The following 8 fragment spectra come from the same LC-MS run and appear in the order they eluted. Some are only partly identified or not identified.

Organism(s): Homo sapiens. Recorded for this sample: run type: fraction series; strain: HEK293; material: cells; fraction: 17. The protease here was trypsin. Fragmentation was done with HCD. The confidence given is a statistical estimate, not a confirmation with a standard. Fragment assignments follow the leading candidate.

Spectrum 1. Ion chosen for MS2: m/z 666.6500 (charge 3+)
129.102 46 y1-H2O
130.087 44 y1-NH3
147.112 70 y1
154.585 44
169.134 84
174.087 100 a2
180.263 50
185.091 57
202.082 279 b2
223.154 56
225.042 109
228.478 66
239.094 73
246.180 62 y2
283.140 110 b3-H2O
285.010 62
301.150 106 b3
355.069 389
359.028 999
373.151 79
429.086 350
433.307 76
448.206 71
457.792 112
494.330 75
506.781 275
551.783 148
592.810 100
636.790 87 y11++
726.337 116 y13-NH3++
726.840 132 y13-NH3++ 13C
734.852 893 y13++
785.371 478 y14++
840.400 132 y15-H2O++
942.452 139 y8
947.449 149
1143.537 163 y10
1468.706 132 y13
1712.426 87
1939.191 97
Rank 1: NSVQTPVENSTN[+0.9840]SQHQVK
Reliability: very low
Alternatives: NSVQTPVENSTNSQHQ[+0.9840]VK, very low; NSVQTPVENSTNSQ[+0.9840]HQVK, very low; NSVQTPVEN[+0.9840]STNSQHQVK, very low
Same sequence; the site is what is uncertain.
Taxon: Homo sapiens

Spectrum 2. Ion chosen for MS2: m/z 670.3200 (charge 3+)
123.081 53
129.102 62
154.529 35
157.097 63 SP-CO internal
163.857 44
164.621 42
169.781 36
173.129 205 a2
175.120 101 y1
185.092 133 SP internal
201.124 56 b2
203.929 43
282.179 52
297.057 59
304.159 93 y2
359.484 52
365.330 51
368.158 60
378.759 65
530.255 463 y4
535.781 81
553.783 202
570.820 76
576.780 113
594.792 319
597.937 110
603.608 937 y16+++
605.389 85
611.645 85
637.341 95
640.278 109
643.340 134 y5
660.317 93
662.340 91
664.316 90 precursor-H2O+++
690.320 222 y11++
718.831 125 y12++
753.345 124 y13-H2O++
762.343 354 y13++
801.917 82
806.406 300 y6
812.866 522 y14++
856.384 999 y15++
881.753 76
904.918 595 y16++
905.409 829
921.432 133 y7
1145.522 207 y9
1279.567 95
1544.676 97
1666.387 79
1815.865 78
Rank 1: LSPSTSGPHSHDYLPQ[+0.9840]ER
Reliability: very high
Alternatives: none close
PTMs: deamidation on Q16; Taxon: Homo sapiens

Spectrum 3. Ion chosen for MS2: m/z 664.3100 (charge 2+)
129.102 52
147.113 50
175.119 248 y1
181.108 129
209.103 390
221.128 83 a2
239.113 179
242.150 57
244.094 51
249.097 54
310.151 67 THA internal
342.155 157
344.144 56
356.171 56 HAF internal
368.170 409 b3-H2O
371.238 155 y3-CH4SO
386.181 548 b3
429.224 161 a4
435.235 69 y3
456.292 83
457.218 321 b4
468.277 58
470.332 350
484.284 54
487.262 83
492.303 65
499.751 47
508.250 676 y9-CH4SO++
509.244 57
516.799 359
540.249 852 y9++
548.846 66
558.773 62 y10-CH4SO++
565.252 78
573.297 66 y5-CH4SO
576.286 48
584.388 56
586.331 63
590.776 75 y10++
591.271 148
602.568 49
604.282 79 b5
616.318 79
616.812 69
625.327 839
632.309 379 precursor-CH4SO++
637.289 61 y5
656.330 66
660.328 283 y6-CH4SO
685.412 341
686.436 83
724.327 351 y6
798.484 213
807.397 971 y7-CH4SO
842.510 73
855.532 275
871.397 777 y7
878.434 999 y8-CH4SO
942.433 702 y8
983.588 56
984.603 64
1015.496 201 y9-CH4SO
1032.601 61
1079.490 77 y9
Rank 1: FTHAFSSDLM[+15.9949]R
Reliability: very high
Alternatives: none close
PTMs: oxidation on M10; Taxon: Homo sapiens

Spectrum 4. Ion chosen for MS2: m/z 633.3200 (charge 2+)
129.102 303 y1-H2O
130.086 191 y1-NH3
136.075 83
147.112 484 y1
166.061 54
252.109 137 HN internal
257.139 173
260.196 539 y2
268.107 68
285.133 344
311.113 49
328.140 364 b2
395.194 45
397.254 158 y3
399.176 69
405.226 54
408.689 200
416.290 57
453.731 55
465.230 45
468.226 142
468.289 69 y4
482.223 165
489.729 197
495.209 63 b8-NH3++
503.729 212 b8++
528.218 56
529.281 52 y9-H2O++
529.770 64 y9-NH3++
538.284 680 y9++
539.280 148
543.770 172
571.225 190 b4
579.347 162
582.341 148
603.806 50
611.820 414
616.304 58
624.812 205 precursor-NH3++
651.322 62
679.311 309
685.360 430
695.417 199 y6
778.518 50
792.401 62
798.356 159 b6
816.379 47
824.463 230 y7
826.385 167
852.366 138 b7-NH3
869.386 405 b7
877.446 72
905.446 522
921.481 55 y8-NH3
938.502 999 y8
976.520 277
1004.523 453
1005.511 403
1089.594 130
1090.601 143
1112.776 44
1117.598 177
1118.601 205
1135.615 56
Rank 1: [+43.0058]-FHNELNAHIK
Reliability: very high
Alternatives: none close
PTMs: carbamylation on the N-terminus; Taxon: Homo sapiens

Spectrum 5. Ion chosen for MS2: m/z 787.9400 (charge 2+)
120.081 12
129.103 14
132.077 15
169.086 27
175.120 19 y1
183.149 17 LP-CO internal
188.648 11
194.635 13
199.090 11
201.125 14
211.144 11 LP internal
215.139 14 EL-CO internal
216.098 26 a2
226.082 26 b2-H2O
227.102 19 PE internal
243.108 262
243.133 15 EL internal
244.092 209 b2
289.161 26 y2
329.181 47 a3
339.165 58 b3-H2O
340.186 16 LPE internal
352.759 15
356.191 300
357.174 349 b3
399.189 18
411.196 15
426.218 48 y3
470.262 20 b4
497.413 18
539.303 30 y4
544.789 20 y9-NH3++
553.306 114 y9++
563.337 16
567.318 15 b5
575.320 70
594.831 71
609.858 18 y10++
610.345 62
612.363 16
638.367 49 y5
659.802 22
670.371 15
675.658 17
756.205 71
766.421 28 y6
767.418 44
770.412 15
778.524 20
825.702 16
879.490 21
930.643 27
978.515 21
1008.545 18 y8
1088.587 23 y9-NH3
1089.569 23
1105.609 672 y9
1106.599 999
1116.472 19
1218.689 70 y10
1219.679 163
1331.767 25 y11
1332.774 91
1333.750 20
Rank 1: N[+0.9840]QLLPELQVIHNR
Reliability: low
Alternatives: NQ[+0.9840]LLPELQVIHNR, very low; NQLLPELQVIHNR as its M+1 isotope, very low
Taxon: Homo sapiens

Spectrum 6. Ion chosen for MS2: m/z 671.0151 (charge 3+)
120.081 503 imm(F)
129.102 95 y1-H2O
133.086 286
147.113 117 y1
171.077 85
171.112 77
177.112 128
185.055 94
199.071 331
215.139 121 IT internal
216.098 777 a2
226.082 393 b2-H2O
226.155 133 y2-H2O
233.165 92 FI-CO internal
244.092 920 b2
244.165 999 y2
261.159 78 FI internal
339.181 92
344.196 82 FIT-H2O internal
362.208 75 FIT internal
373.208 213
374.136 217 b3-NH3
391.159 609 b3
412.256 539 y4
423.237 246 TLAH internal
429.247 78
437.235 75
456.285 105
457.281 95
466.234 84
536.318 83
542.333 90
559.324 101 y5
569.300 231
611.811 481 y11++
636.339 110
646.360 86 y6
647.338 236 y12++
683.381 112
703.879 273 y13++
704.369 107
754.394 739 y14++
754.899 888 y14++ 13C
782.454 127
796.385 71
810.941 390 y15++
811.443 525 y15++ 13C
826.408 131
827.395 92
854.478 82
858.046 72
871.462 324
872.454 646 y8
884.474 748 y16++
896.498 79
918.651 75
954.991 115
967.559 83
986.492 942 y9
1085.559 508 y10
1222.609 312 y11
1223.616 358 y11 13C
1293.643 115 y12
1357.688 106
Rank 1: NEFITLAHVNPQ[+0.9840]SFPAPK
Reliability: low
Alternatives: NEFITLAHVN[+0.9840]PQSFPAPK, low
Same sequence; the site is what is uncertain.

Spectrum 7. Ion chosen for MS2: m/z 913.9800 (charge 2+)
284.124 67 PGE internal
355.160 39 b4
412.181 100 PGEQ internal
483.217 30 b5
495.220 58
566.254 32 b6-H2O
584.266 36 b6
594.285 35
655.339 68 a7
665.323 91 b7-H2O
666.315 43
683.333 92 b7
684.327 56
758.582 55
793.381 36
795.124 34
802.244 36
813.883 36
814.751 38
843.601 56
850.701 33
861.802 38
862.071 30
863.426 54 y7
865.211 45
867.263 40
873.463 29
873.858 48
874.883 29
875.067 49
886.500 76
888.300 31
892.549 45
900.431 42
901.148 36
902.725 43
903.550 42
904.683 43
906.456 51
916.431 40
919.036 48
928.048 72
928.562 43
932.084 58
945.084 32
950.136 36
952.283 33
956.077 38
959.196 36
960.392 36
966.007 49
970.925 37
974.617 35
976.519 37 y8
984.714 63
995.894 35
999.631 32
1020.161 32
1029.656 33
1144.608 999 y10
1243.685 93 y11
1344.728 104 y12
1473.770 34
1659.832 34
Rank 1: APGEQTVPALNLQN[+0.9840]AFR
Reliability: very low
Alternatives: APGEQTVPALN[+0.9840]LQNAFR, very low; APGEQTVPALNLQ[+0.9840]NAFR, very low
Same sequence; the site is what is uncertain.
Taxon: Homo sapiens

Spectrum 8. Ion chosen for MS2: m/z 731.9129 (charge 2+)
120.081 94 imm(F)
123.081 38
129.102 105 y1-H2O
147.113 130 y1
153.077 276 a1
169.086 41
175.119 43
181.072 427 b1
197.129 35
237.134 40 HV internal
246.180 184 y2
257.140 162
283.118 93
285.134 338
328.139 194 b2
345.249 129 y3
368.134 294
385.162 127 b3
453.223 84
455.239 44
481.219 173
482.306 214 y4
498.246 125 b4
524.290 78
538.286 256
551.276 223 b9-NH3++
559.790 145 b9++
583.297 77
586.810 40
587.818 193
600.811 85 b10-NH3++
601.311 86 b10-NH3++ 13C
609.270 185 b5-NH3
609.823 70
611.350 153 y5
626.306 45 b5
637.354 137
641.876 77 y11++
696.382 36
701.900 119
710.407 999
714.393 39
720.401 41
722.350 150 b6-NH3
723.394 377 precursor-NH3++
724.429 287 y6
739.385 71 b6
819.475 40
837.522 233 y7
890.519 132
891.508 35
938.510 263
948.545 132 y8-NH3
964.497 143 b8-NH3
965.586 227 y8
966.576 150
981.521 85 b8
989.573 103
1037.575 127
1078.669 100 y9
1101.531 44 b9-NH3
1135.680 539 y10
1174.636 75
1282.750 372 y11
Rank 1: [+43.0058]-HFGLQILEHVVK
Reliability: very high
Alternatives: none close
PTMs: carbamylation on the N-terminus; Taxon: Homo sapiens